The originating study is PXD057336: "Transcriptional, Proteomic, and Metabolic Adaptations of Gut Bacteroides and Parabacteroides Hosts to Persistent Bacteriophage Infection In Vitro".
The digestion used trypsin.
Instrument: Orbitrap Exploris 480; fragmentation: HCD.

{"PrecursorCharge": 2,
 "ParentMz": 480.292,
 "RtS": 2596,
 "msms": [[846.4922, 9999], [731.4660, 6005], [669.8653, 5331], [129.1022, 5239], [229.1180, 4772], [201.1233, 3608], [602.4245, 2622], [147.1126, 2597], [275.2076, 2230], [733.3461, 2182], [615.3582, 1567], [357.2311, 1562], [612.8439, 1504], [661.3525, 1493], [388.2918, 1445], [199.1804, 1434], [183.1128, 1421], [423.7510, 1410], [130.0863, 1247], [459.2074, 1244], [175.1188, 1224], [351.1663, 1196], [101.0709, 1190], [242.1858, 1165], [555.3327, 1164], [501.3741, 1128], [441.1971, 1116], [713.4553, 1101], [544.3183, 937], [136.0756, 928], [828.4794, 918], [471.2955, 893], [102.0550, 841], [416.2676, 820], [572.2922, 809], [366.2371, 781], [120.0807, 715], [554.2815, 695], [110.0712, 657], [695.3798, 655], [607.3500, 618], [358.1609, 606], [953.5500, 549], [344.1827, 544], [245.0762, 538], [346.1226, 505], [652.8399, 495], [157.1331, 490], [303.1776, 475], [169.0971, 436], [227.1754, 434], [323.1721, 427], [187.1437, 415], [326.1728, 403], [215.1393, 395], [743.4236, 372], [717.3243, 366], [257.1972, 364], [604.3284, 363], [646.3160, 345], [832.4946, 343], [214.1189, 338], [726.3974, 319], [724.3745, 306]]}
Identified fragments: 147.1126 = y1 +K, 275.2076 = y2 +K, 388.2918 = y3 +L, 501.3741 = y4 +I, 602.4245 = y5 +T, 731.4660 = y6 +E, 366.2371 = y6^2+, 846.4922 = y7 +D, 423.7510 = y7^2+, 229.1180 = b2 +LD, 358.1609 = b3 +E, 459.2074 = b4 +T, 572.2922 = b5 +I, 129.1022 = y1-H2O, 130.0863 = y1-NH3, 257.1972 = y2-H2O, 713.4553 = y6-H2O, 357.2311 = y6-H2O^2+, 828.4794 = y7-H2O, 441.1971 = b4-H2O, 554.2815 = b5-H2O, 201.1233 = a2, 187.1437 = int TI-CO, 199.1804 = int IL-CO, 215.1393 = int TI, 227.1754 = int IL, 242.1858 = int LK, 245.0762 = int DE, 326.1728 = int ETI-H2O, 344.1827 = int ETI, 346.1226 = int DET, 102.0550 = imm. E
Proposed sequence: LDETILKK (confidence 99%)
Modifications: none
Formula: C43H78N10O14
Theoretical neutral mass: 958.5699 Da
Bonds covered: 7 of 7
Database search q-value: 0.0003
Organism: Bacteroides intestinalis
Probably mixed in: VNDRPLQAQLQR, 3+, precursor 479.93. Ions: 175.1188 = y1, 214.1189 = b2, 303.1776 = y2, 544.3183 = y4, 615.3582 = y5, 695.3798 = b6, 953.5500 = y8